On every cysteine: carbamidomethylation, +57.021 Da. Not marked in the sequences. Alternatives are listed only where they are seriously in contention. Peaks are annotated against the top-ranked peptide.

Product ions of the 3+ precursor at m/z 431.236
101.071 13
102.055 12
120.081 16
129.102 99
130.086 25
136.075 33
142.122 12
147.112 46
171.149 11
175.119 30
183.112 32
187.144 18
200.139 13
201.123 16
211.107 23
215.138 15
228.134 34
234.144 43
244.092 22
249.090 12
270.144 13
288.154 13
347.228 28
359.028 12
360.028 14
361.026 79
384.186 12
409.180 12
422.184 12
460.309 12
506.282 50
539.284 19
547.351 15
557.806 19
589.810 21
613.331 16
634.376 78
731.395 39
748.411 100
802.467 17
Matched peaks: {"147.112": "y1", "802.467": "y7", "539.284": "y9^2", "589.810": "y10^2", "215.138": "b2", "129.102": "y1-H2O", "130.086": "y1-NH3", "557.806": "y10-CH4SO^2", "187.144": "a2", "101.071": "Imm-Q", "102.055": "Imm-E"}
Hits:
* LTM[Oxidation]QALDKVEK [fairly confident, 90%]
Chemical formula: C55H98N14O19S; Theoretical neutral mass: 1290.6853 Da; Matched intensity: 27%; Neutral mass: 1290.686 Da

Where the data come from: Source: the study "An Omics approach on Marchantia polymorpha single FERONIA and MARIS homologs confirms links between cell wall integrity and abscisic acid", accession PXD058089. The sample originates from Marchantia polymorpha. Sample details: run type: fraction series; material: thallus with rhizoids; pooled conditions: Tak-1, Tak-2, Mpfer-1, Mpmri-1; extract: strong cation exchange fractionation; fraction: SCX fraction 7. Enzymatic digestion was performed using trypsin. The measurements used Q Exactive Plus as the mass spectrometer and HCD for fragmentation.